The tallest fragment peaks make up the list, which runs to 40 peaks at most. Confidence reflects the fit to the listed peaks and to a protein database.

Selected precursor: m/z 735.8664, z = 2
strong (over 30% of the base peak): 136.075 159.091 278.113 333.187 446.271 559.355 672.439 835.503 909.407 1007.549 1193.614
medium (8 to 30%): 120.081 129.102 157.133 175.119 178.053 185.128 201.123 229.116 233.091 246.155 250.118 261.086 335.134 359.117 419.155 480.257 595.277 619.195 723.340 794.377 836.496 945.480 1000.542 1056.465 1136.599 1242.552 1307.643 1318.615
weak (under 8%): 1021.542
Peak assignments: y(1) +R at 175.12 | y(2) +A at 246.16 | y(3) +S at 333.19 | y(4) +L at 446.27 | y(5) +I at 559.36 | y(6) +L at 672.44 | y(7) +Y at 835.50 | y(8) +D(cam) at 1007.55 | y(9) +E at 1136.60 | y(10) +G at 1193.61 | b(2) +YN at 278.11 | b(3) +G at 335.13 | b(2)-NH3 at 261.09 | b(5)-NH3 at 619.20 | a(2) at 250.12 | internal LS at 201.12 | internal GED(cam) at 359.12 | Imm-Y at 136.08
Match: YNGED(cam)YLILSAR (probable)
Formula: C65H99N17O22
Theoretical neutral mass: 1469.7151 Da
Precursor error: +2.2 ppm
Explained intensity: 66%
Backbone bonds with an ion: 10 of 11
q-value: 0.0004
Source protein: Co-chaperonin GroES (groES, A0A9R0U660)
Position in protein: 79-90
Species: Amycolatopsis mediterranei
Measured neutral mass: 1469.718 Da
Residues the ladder does not order: Y1-N2

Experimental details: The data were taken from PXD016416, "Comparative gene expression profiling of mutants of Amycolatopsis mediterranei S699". Sample source (organism): Amycolatopsis mediterranei S699. The sample: material: cells. The proteins underwent trypsin digestion. Spectrometer: Q Exactive.